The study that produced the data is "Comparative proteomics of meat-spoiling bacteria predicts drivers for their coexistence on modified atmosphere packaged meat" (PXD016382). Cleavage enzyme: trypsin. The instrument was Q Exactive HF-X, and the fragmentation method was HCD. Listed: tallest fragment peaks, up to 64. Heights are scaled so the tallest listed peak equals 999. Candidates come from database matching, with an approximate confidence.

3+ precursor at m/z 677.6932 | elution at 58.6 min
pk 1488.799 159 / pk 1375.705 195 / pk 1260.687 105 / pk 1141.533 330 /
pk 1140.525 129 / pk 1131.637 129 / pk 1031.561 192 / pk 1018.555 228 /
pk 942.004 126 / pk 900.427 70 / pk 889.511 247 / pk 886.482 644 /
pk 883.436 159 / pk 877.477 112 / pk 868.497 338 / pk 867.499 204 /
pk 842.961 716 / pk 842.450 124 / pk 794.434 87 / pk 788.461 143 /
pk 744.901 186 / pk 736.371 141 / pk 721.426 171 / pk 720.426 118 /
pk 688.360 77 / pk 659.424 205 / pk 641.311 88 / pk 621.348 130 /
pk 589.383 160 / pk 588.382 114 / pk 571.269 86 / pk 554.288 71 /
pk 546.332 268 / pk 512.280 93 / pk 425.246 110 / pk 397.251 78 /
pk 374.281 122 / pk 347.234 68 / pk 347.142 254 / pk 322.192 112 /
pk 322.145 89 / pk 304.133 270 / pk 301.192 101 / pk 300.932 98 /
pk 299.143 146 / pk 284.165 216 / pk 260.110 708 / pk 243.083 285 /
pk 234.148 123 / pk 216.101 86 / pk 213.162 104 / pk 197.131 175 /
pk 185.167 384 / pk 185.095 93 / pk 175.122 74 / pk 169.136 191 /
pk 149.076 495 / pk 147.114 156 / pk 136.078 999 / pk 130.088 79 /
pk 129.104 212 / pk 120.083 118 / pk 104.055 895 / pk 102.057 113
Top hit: MQSPVLDELETEIGDKVK
Confidence in the match: 99%
Competing matches: none in contention
Modified residues: none | Calculated mass: 2030.0242 Da | Error: +16.5 ppm | Cleavages seen: 14 of 17 | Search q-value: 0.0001 | From protein: Thioredoxin (trxA, A0AAW9K564) | Residues: 33-50 | Species: Carnobacterium maltaromaticum | Neutral mass: 2030.058 Da
Peaks accounted for:
immonium M 104.055
y_15^2 842.961
b_2 260.110
y_16^2 886.482
int. VL-CO 185.167
b_2-NH3 243.083
y_5 546.332
b_3 347.142
y_8 889.511
y_9 1018.555
int. SPV 284.165
y_1-H2O 129.104
y_6 659.424
y_12 1375.705
int. PV-CO 169.136
y_13^2 744.901
int. PV 197.131
y_13 1488.799
y_1 147.114
y_7 788.461
y_10 1131.637
y_17-NH3^2 942.004
y_3 374.281
immonium E 102.057
y_16-H2O^2 877.477
int. PVLD 425.246
y_11 1260.687
int. VL 213.162
int. SP 185.095
y_14^2 794.434
int. QS 216.101
y_1-NH3 130.088
int. SPVL 397.251
y_12^2 688.360
int. PVLDE 554.288
b_8 900.427